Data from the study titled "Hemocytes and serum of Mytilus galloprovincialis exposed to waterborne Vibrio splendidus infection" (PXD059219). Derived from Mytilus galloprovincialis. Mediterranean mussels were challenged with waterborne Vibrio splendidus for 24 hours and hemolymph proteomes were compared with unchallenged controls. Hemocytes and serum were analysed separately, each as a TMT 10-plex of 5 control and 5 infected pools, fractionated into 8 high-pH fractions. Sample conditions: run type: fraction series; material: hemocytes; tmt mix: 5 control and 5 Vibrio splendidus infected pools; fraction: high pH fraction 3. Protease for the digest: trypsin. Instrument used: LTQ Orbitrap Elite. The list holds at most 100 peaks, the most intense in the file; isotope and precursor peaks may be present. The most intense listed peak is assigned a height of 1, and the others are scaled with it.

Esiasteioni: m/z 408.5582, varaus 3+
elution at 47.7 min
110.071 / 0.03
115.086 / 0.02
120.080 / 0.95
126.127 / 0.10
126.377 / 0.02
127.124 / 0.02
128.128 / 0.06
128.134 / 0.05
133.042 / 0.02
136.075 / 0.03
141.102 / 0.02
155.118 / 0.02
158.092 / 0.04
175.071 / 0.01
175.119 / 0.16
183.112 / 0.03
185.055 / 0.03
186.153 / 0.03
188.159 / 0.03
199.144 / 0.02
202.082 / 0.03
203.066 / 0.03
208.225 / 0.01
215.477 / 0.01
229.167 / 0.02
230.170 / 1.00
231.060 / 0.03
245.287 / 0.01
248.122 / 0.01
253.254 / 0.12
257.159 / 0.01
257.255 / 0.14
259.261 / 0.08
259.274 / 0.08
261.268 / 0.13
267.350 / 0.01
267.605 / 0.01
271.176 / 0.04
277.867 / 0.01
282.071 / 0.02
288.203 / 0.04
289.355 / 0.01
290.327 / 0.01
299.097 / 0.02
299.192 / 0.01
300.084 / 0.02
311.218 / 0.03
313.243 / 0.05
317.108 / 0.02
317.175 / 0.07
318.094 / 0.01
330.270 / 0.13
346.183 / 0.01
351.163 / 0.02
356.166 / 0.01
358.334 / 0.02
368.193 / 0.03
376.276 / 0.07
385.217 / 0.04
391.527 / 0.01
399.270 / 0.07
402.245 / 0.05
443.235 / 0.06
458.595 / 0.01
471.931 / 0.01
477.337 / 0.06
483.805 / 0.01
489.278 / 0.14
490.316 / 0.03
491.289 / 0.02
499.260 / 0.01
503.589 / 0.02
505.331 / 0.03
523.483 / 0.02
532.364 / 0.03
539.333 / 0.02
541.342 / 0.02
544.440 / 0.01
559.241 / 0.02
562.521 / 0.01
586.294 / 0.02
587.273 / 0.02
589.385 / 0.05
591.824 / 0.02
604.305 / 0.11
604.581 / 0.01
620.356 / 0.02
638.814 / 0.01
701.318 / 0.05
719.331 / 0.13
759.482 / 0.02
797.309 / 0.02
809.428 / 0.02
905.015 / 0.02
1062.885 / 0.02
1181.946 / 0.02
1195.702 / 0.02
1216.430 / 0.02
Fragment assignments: 120.080: immonium F | 126.127: tag reporter | 127.124: tag reporter | 128.128: tag reporter | 128.134: tag reporter | 158.092: y1-NH3 | 175.071: internal DS-CO | 175.119: y1 | 185.055: internal DS-H2O | 202.082: internal SN | 203.066: internal DS | 230.170: whole tag | 231.060: internal DD | 271.176: y2-NH3 | 288.203: y2 | 299.097: internal DSN-H2O | 300.084: internal DDS-H2O | 317.108: internal DSN | 318.094: internal DDS | 330.270: a1 | 351.163: y6-H2O++ | 368.193: b4++ | 385.217: y3-NH3 | 402.245: y3 | 477.337: a2 | 489.278: y4 | 505.331: b2 | 586.294: y5-H2O | 587.273: y5-NH3 | 604.305: y5 | 620.356: b3 | 701.318: y6-H2O | 719.331: y6
Sequence: K[+229.1629]FDDSNLR
Estimated probability: 85%
Next best: [+229.1629]-KFDDSNLR, 10%
The site of the modification is ambiguous.
Modified residues: a TMT 6/10/11-plex tag on K1 | Formula: C50[13C]4H87N14[15N]O17 | Calculated mass: 1222.6509 Da | Intensity explained: 65% | Backbone bonds with an ion: 6 of 7 | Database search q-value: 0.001 | Protein's organism: Mytilus galloprovincialis | Precursor neutral mass: 1222.653 Da | Stretches of unproven order: K1-F2